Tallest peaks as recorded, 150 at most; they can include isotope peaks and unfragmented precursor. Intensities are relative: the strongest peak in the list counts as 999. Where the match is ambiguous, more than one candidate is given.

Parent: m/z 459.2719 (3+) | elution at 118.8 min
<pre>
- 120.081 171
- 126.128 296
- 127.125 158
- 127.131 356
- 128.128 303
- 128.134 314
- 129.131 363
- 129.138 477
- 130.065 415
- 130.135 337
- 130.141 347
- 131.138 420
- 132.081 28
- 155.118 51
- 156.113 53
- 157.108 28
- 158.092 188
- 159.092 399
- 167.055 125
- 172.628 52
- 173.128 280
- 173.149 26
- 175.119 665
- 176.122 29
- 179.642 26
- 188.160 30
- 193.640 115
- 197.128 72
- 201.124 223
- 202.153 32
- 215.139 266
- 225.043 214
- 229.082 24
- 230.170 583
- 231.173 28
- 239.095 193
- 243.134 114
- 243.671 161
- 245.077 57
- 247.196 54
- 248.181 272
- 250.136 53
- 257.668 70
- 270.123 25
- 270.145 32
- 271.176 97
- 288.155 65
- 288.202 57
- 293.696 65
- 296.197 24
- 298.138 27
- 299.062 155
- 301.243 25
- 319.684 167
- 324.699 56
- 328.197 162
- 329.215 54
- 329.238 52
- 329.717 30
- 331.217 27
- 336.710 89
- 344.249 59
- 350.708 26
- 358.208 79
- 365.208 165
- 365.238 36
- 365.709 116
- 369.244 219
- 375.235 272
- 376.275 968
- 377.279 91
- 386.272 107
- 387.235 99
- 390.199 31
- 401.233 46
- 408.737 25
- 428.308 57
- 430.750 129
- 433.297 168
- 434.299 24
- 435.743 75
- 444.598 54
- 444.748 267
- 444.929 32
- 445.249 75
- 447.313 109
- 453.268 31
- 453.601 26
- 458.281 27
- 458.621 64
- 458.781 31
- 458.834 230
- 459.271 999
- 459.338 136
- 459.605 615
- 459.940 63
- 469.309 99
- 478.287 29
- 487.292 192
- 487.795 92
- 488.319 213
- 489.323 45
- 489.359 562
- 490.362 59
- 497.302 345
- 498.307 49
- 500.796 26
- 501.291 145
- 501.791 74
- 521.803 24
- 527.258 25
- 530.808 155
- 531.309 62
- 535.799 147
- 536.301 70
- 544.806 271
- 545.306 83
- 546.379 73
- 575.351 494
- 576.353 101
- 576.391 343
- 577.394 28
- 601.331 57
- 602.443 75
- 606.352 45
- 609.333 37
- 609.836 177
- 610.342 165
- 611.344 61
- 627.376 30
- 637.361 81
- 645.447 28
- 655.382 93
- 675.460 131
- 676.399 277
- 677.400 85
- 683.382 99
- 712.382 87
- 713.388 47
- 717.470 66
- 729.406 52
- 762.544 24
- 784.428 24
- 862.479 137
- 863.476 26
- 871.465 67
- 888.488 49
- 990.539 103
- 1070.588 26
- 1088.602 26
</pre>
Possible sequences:
1. (+229.16)-RQWTSLSLR	99%
Modified residues: a TMT 6/10/11-plex tag on the N-terminus
Molecular formula: C58[13C]4H103N18[15N]O16
Mass error: +0.3 ppm
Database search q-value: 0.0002
Protein's organism: Homo sapiens
Order not fixed by the main ion series: none
Annotation: 126.128 [reporter], 127.125 [reporter], 127.131 [reporter], 128.128 [reporter], 128.134 [reporter], 129.131 [reporter], 129.138 [reporter], 130.135 [reporter], 130.141 [reporter], 131.138 [reporter], 157.108 [y1-H2O], 158.092 [y1-NH3], 159.092 [imm W], 175.119 [y1], 176.122 [y1 M+1], 193.640 [b1²⁺], 230.170 [cleaved tag], 231.173 [cleaved tag M+1], 257.668 [b2²⁺], 270.145 [internal SLS-H2O], 271.176 [y2-NH3], 288.155 [internal SLS], 288.202 [y2], 350.708 [b3²⁺], 358.208 [y3-NH3], 375.235 [y3], 386.272 [b1], 401.233 [b4²⁺], 435.743 [b5-H2O²⁺], 444.748 [b5²⁺], 445.249 [b5²⁺ M+1], 453.268 [precursor-H2O³⁺], 453.601 [precursor-H2O³⁺ M+1], 459.271 [precursor³⁺], 459.605 [precursor³⁺ M+1], 459.940 [precursor³⁺ M+2], 488.319 [y4], 489.323 [y4 M+1], 497.302 [b2-NH3], 498.307 [b2-NH3 M+1], 501.291 [b6²⁺], 501.791 [b6²⁺ M+1], 535.799 [b7-H2O²⁺], 536.301 [b7-H2O²⁺ M+1], 544.806 [b7²⁺], 545.306 [b7²⁺ M+1], 575.351 [y5], 576.353 [y5 M+1], 676.399 [y6], 677.400 [y6 M+1], 683.382 [b3-NH3], 784.428 [b4-NH3], 862.479 [y7], 863.476 [y7 M+1], 871.465 [b5-NH3], 888.488 [b5], 990.539 [y8], 1070.588 [b7-H2O], 1088.602 [b7]

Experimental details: The sample was prepared from Homo sapiens. Sample conditions: material: lung tissue; clinical group: never-smoker lung adenocarcinoma without EGFR or ALK alteration; extract: tryptic peptides, high-pH reversed-phase fraction, global proteome; fraction: 10. Enzymatic digestion was performed using trypsin. Instrument and fragmentation method: Q Exactive, HCD.